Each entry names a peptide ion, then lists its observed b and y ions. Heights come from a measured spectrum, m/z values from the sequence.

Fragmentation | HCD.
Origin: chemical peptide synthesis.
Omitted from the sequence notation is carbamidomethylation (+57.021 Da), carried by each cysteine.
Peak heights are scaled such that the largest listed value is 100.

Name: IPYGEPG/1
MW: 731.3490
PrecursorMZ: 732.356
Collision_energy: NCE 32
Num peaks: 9
173.092 48 y2
211.144 39 b2
302.135 1 y3
359.156 1 y4
374.207 15 b3
431.229 25 b4
522.219 2 y5
560.271 100 b5
619.272 37 y6

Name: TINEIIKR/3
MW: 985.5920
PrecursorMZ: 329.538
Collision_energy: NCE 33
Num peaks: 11
175.119 100 y1
215.139 27 b2
265.195 4 y4++
303.214 27 y2
329.182 6 b3
329.716 7 y5++
386.737 6 y6++
416.298 31 y3
529.382 64 y4
658.425 28 y5
772.468 27 y6

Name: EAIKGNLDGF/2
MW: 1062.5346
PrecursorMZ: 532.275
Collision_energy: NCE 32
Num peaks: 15
166.086 100 y1
201.087 14 b2
223.108 68 y2
314.171 3 b3
338.135 5 y3
451.219 1 y4
499.287 3 b5
613.330 7 b6
622.283 1 y6
726.414 7 b7
750.378 14 y7
841.441 17 b8
863.462 16 y8
898.463 7 b9
934.499 3 y9

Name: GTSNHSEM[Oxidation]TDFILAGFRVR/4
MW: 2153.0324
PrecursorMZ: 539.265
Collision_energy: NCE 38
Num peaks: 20
159.076 14 b2
175.119 26 y1
274.187 4 y2
353.211 16 y6++
409.753 62 y7++
466.295 43 y8++
497.210 4 b5
539.830 100 y9++
577.357 3 y4
597.343 42 y10++
598.970 5 y15+++
634.378 10 y5
647.867 27 y11++
660.648 5 b18+++
705.415 15 y6
713.285 11 b7
818.500 18 y7
829.422 10 y14++
931.584 3 y8
1076.395 3 b10

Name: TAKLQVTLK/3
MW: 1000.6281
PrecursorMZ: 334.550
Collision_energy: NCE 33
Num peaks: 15
147.113 100 y1
173.092 13 b2
181.126 1 y3++
260.197 48 y2
301.187 6 b3
361.245 71 y3
414.271 15 b4
415.279 22 y7++
450.797 5 y8++
460.313 36 y4
542.330 10 b5
588.372 27 y5
641.398 5 b6
701.456 67 y6
829.551 2 y7

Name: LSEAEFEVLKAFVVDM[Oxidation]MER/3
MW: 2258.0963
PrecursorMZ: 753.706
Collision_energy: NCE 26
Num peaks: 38
175.119 7 y1
201.123 51 b2
304.162 2 y2
330.166 12 b3
349.136 3 y5++
398.670 11 y6++
401.203 12 b4
435.202 5 y3
448.204 5 y7++
521.738 6 y8++
530.246 12 b5
573.806 4 b10++
582.237 14 y4
609.324 15 b11++
621.305 16 y10++
677.314 5 b6
677.846 15 y11++
682.858 6 b12++
697.264 36 y5
727.381 16 y12++
791.902 24 y13++
796.333 55 y6
806.357 5 b7
865.436 66 y14++
895.401 35 y7
905.425 8 b8
929.958 58 y15++
965.476 77 y16++
1018.509 9 b9
1029.997 100 y17++
1042.470 22 y8
1073.513 89 y18++
1113.507 20 y9
1146.604 4 b10
1217.641 9 b11
1241.602 5 y10
1364.710 5 b12
1463.778 4 b13

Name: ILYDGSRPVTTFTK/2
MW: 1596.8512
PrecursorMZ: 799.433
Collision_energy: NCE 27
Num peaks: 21
147.113 33 y1
227.175 54 b2
248.160 60 y2
395.229 22 y3
496.277 16 y4
547.304 100 y10++
597.324 11 y5
604.817 14 y11++
686.349 95 y12++
726.380 17 b13++
742.891 49 y13++
793.445 23 y7
805.420 23 b7
1001.541 17 b9
1093.600 32 y10
1102.589 19 b10
1203.637 31 b11
1208.627 25 y11
1350.705 47 b12
1371.690 63 y12
1451.753 38 b13

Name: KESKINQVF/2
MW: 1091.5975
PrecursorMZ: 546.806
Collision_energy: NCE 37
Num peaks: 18
166.086 100 y1
258.145 24 b2
265.155 43 y2
345.177 43 b3
350.703 52 b6++
393.213 11 y3
414.732 33 b7++
464.267 20 b8++
473.272 48 b4
507.256 4 y4
586.356 33 b5
620.340 2 y5
700.399 41 b6
748.435 7 y6
828.457 63 b7
835.467 22 y7
927.526 13 b8
964.510 13 y8

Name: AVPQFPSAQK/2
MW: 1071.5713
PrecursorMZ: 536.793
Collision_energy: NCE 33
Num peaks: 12
147.113 12 y1
171.113 14 b2
265.650 2 y5++
275.171 6 y2
346.208 7 y3
433.241 7 y4
451.740 98 y8++
501.274 1 y9++
530.293 80 y5
677.362 100 y6
805.420 27 y7
902.473 49 y8

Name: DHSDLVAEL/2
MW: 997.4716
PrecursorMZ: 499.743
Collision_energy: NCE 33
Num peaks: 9
132.102 69 y1
253.093 35 b2
261.145 5 y2
340.125 11 b3
455.152 52 b4
568.236 100 b5
667.305 67 b6
738.342 46 b7
867.384 12 b8

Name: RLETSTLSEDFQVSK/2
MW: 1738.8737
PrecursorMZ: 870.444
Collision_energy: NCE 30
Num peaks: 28
147.113 24 y1
234.145 76 y2
270.192 1 b2
333.213 38 y3
399.235 9 b3
444.743 4 b8++
461.272 12 y4
509.264 2 b9++
566.778 23 b10++
587.315 4 b5
608.340 35 y5
640.312 11 b11++
688.362 13 b6
704.341 9 b12++
723.367 9 y6
753.875 12 b13++
797.391 4 b14++
801.446 42 b7
852.410 10 y7
888.479 16 b8
939.442 10 y8
1017.521 21 b9
1132.548 100 b10
1279.616 31 b11
1341.653 4 y12
1407.675 43 b12
1506.743 30 b13
1593.776 9 b14

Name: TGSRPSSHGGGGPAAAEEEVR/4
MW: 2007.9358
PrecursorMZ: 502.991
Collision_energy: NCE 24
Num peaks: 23
175.119 7 y1
274.187 9 y2
331.161 3 y5++
366.680 11 y6++
379.179 2 b13+++
402.198 2 y7++
402.859 3 b14+++
403.230 13 y3
426.538 3 b15+++
450.217 2 b16+++
519.739 47 b12++
532.273 42 y4
568.266 3 b13++
603.784 100 b14++
639.303 97 b15++
661.315 42 y5
674.821 32 b16++
732.352 20 y6
739.343 7 b17++
803.389 6 y7
804.374 2 y17++
810.385 1 b8
874.427 2 y8